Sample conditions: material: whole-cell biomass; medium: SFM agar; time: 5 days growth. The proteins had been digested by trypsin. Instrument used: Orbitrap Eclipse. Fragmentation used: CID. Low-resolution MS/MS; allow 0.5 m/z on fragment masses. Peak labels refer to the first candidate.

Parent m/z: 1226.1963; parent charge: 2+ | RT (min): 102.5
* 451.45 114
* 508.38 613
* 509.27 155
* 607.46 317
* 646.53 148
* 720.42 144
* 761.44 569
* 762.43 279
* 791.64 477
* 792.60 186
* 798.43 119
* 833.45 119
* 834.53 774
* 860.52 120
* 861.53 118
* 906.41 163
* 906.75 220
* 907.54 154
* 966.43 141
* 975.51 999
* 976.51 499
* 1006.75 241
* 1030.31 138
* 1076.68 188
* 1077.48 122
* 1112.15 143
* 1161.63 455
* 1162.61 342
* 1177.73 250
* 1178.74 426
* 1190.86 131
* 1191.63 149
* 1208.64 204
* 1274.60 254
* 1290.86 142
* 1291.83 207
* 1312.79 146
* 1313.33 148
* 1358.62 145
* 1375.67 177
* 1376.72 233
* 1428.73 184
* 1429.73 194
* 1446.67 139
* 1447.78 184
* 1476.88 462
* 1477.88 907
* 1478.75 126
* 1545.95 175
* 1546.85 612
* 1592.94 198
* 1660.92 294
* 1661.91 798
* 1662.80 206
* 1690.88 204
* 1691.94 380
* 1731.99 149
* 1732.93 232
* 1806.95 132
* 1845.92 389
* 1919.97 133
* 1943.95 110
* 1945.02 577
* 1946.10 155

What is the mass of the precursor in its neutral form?
2450.378 Da [(m/z − 1.00728) × 2].

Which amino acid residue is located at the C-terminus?
Residue: lysine (K).

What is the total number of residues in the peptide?
The peptide is 18 residues long.

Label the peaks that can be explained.
- y1, 451.45
- y2, 508.38
- y3, 607.46
- y4, 720.42
- y5, 791.64
- y6, 906.75
- y8, 1076.68
- y9, 1177.73
- y10, 1290.86
- y12, 1476.88
- y14, 1690.88
- b3, 646.53
- b4, 761.44
- b5, 860.52
- b6, 975.51
- b8, 1161.63
- b9, 1274.60
- b10, 1375.67
- b11, 1446.67
- b12, 1545.95
- b13, 1660.92
- b14, 1731.99
- b16, 1943.95
- b11-H2O, 1428.73
- y2 M+1, 509.27
- b4 M+1, 762.43
- y5 M+1, 792.60
- b6 M+1, 976.51
- b8 M+1, 1162.61

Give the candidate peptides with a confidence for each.
[TMTpro]-VELDVDGELTAVDALVGK[TMTpro], probability 99%

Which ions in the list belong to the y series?
y1, y2, y3, y4, y5, y6, y8, y9, y10, y12 and y14.

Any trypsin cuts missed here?
Zero missed sites.

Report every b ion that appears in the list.
b3, b4, b5, b6, b8, b9, b10, b11, b12, b13, b14 and b16.

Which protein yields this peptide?
Aminopeptidase N (KY5_2782, A0A291Q7N3), residues 514 to 531.